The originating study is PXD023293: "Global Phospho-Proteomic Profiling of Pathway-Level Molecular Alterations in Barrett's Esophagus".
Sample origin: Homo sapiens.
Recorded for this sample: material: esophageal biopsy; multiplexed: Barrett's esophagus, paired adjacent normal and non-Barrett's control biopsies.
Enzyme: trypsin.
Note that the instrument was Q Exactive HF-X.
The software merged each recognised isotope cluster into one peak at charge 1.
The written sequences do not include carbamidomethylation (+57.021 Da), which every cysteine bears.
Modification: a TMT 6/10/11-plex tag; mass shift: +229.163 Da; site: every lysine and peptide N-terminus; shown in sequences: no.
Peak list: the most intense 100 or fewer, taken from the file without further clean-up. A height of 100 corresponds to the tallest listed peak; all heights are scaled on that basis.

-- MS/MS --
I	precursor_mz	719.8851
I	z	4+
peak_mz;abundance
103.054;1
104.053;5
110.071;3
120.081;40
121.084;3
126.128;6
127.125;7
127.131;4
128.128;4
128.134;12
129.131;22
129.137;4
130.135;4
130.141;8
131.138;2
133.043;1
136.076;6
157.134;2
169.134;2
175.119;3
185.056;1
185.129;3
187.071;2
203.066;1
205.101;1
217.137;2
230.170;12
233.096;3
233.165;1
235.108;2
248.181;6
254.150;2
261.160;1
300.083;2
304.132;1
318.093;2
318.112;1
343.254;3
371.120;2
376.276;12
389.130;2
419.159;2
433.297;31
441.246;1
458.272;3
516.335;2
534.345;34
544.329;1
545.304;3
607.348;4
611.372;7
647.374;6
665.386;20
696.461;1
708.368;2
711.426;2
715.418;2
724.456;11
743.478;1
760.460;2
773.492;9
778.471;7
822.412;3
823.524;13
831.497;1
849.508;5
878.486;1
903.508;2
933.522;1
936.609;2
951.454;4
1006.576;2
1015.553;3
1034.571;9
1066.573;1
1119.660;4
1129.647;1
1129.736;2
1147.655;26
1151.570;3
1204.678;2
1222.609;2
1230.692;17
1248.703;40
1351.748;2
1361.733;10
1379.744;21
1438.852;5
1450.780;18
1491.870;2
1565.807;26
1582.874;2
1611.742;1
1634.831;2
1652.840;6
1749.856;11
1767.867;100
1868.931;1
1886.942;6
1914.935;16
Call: KADCTITMADSDFLALMTGK
Confidence in the match: firm
Modifications: only the fixed ones
Calculated mass: 2875.5102 Da
Share of listed intensity explained: 84%
Backbone bonds with an ion: 17 of 19
Protein match: Sterol carrier protein 2 (SCP2, P22307)
Position in protein: 492-511
Protein's organism: Homo sapiens
Ion assignments:
  104.053 immonium M
  120.081 immonium F
  121.084 immonium F M+1
  126.128 reporter ion
  127.125 reporter ion
  127.131 reporter ion
  128.128 reporter ion
  128.134 reporter ion
  129.131 reporter ion
  129.137 reporter ion
  130.135 reporter ion
  130.141 reporter ion
  131.138 reporter ion
  133.043 immonium C(cam)
  157.134 int. LA-CO
  185.056 int. DS-H2O
  185.129 int. LA
  187.071 int. AD
  203.066 int. DS
  205.101 int. TM-CO
  230.170 cleaved tag
  233.096 int. TM
  233.165 int. FL-CO
  261.160 int. FL
  300.083 int. DSD-H2O
  304.132 int. TMA
  318.093 int. DSD
  318.112 int. MAD
  376.276 y1
  389.130 int. ADSD
  419.159 int. TMAD
  433.297 y2
  516.335 y3-H2O
  534.345 y3
  647.374 y4-H2O
  665.386 y4
  760.460 y5-H2O
  773.492 b3
  778.471 y5
  831.497 y6-H2O
  849.508 y6
  933.522 b4
  1006.576 a5
  1034.571 b5
  1119.660 a6
  1129.647 b6-H2O
  1147.655 b6
  1222.609 b18++
  1230.692 b7-H2O
  1248.703 b7
  1351.748 a8
  1361.733 b8-H2O
  1379.744 b8
  1450.780 b9
  1565.807 b10
  1634.831 b11-H2O
  1652.840 b11
  1749.856 b12-H2O
  1767.867 b12
  1886.942 a13
  1914.935 b13